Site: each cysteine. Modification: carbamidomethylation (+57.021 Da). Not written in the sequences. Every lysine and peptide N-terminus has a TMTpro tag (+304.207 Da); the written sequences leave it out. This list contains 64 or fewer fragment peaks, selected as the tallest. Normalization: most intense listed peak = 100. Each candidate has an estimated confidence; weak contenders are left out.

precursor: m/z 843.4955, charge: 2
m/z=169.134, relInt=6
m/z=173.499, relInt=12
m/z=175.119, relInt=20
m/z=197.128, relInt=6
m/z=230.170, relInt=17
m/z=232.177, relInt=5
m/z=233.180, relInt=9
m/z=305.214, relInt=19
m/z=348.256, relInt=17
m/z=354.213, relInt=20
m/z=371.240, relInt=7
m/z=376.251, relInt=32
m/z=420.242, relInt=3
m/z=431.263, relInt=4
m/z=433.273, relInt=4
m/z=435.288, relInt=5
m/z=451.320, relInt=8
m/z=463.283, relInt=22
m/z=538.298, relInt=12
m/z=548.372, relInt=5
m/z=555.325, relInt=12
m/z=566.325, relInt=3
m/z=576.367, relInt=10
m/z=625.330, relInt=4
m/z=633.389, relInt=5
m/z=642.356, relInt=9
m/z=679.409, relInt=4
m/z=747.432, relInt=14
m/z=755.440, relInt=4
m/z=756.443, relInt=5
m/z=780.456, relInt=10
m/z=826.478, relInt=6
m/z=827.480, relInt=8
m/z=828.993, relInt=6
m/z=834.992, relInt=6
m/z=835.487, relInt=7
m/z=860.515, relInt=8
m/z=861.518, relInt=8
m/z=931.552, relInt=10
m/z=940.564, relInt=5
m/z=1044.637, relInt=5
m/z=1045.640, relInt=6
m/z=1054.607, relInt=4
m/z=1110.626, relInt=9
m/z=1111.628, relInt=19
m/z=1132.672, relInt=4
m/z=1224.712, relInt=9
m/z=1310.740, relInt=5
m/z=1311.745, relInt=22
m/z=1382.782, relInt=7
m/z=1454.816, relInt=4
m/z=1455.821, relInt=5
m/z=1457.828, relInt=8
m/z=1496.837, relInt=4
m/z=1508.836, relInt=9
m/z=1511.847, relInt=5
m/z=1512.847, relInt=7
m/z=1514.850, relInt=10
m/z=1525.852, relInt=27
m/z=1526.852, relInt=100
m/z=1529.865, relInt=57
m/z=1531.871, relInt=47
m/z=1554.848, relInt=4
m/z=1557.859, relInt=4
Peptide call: ASIGNIALSPSPVR
Confidence in the match: very strong
Theoretical neutral mass: 1684.9797 Da; Explained intensity: 36%; Protein: SH3-containing GRB2-like protein 3-interacting protein 1 (Sgip1, P0DJJ3); Protein positions: 141-154; Observed mass: 1684.976 Da
Ions assigned:
376.251	b1
463.283	b2
175.119	y1
354.213	y3-NH3
305.214	intact tag
348.256	a1
747.432	b5
538.298	y5-NH3
555.325	y5
931.552	b7
576.367	b3
1110.626	y11
642.356	y6
861.518	b6 iso1
860.515	b6
371.240	y3
826.478	y8
1045.640	b8 iso1
548.372	a3
1044.637	b8
1310.740	y13
633.389	b4
435.288	a2
625.330	y6-NH3
755.440	y7

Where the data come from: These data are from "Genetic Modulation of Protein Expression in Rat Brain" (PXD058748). The biological material was derived from Rattus norvegicus. The sample: material: whole brain. Digested with trypsin. Setup: Orbitrap Fusion, HCD.